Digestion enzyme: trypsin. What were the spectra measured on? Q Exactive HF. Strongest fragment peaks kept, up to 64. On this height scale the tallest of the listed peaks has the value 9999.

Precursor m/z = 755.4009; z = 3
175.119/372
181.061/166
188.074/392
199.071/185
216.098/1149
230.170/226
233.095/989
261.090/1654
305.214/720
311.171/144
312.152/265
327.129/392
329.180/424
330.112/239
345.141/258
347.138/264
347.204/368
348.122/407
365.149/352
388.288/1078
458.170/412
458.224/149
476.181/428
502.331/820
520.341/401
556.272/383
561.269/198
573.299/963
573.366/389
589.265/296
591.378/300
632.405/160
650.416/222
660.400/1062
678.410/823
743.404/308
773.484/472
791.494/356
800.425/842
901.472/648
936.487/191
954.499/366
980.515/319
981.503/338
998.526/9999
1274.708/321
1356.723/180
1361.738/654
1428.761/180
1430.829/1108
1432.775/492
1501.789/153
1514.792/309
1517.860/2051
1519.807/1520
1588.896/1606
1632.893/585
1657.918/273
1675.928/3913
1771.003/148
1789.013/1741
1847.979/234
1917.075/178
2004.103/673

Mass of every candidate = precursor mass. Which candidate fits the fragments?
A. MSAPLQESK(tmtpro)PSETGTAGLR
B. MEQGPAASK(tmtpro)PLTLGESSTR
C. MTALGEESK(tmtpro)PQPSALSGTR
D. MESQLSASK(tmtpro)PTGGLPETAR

D - MESQLSASK(tmtpro)PTGGLPETAR.

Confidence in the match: 99%
Fragment assignments: 998.526 is y10 | 1675.928 is y14 | 1517.860 is y12 | 1789.013 is y15 | 261.090 is b2 | 1588.896 is y13 | 216.098 is SQ internal | 1430.829 is y11 | 233.095 is a2 | 573.299 is y5 | 800.425 is y8 | 678.410 is SASK(tmtpro) internal | 502.331 is SK(tmtpro)-H2O internal | 305.214 is intact tag | 2004.103 is y17 | 901.472 is y9 | 476.181 is b4 | 329.180 is SQL internal | 458.170 is b4-H2O | 348.122 is b3 | 520.341 is SK(tmtpro) internal | 327.129 is ESQ-H2O internal | 573.366 is ASK(tmtpro)-H2O internal | 556.272 is y5-NH3 | 175.119 is y1 | 347.204 is y3 | 981.503 is y10-NH3 | 980.515 is y10-H2O | 743.404 is y7 | 591.378 is ASK(tmtpro) internal | 589.265 is b5 | 1657.918 is y14-H2O | 345.141 is ESQ internal | 330.112 is b3-H2O | 561.269 is a5 | 1917.075 is y16 | 458.224 is ESQL internal | 1771.003 is y15-H2O | 311.171 is SQL-H2O internal